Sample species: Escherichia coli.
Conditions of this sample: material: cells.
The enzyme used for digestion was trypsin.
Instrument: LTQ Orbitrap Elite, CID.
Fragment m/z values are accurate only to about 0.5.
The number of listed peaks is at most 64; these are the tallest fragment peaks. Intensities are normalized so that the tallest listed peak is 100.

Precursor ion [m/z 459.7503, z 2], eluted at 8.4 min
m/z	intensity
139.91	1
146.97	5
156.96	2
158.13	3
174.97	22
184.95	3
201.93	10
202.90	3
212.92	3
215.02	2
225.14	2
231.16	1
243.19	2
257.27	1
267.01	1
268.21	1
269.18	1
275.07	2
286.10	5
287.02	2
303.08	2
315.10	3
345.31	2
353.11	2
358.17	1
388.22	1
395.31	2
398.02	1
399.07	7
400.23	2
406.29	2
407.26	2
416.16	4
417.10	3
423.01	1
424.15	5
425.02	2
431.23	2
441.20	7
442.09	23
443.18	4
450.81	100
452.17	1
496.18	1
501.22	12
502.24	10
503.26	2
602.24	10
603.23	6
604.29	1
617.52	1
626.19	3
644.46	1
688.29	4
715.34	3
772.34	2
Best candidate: ETADNLKK [99%]
Formula: C38H67N11O15; Error: +4.6 ppm; Cleavages seen: 2 of 7; Protein: Protein translocase subunit SecY (secY, P0AGA4); Location: 341-348; Measured neutral mass: 917.486 Da; Stretches of unproven order: E1-T2, A3-K7
Explained peaks: y_1 at 146.97, y_6 at 688.29, b_2-H2O at 212.92, b_4-H2O at 399.07, b_6-H2O at 626.19, precursor-H2O^2 at 450.81, b_4-H2O M+1 at 400.23